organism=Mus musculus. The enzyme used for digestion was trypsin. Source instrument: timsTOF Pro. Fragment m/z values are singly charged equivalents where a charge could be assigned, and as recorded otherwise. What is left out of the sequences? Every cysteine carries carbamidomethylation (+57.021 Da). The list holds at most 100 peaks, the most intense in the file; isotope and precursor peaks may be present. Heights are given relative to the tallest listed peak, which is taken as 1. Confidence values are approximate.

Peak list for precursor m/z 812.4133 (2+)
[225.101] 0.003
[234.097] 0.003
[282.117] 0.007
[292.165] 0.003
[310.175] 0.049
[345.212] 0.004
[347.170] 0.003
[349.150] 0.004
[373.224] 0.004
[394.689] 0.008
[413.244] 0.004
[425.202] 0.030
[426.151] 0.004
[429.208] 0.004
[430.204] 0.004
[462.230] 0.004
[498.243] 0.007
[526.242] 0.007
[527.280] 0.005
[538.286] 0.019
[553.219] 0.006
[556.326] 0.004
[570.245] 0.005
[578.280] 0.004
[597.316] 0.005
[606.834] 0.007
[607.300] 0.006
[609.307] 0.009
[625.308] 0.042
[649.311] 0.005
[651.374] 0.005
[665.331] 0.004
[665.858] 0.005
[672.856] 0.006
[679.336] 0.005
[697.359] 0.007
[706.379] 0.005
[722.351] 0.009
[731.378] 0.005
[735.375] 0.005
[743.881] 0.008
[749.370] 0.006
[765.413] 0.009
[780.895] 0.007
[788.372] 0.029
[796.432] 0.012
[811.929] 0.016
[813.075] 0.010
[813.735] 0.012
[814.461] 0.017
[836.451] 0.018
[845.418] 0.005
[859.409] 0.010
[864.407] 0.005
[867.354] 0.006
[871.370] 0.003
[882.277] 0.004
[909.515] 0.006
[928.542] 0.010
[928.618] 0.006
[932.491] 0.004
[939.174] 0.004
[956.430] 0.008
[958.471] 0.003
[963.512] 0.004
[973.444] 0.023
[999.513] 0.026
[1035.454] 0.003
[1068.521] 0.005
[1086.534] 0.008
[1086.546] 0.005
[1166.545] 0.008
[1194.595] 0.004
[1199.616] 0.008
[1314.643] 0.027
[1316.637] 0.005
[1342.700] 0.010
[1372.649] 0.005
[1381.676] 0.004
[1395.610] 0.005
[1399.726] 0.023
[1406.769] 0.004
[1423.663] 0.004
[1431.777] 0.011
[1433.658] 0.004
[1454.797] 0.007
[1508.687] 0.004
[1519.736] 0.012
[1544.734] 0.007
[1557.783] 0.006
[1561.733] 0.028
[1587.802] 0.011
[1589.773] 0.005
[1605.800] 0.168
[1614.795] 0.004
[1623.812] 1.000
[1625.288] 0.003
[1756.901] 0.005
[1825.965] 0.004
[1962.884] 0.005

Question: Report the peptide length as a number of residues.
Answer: 14 residues long.

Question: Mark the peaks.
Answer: 310.175 y2, 425.202 y3, 538.286 y4, 651.374 y5, 765.413 y6, 836.451 y7, 999.513 y8, 1342.700 y11, 1399.726 y12, 743.881 y13^2, 282.117 b3, 526.242 b5, 625.308 b6, 788.372 b7, 394.689 b7^2, 859.409 b8, 430.204 b8^2, 973.444 b9, 1086.534 b10, 1199.616 b11, 1314.643 b12, 292.165 y2-H2O, 735.375 y13-NH3^2, 607.300 b6-H2O, 956.430 b9-NH3, 1068.521 b10-H2O, 649.311 b12-NH3^2, 498.243 a5, 597.316 a6, 1623.812 precursor

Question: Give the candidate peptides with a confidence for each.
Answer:
  HSGPFVYANILDYK (confidence 99%)

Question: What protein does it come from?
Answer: L-threonine 3-dehydrogenase, mitochondrial (Tdh, Q8K3F7), residues 98 to 111.

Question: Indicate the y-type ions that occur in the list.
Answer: y2, y3, y4, y5, y6, y7, y8, y11, y12 and y13.

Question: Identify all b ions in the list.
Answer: b3, b5, b6, b7, b8, b9, b10, b11 and b12.

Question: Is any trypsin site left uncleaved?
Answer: None were missed.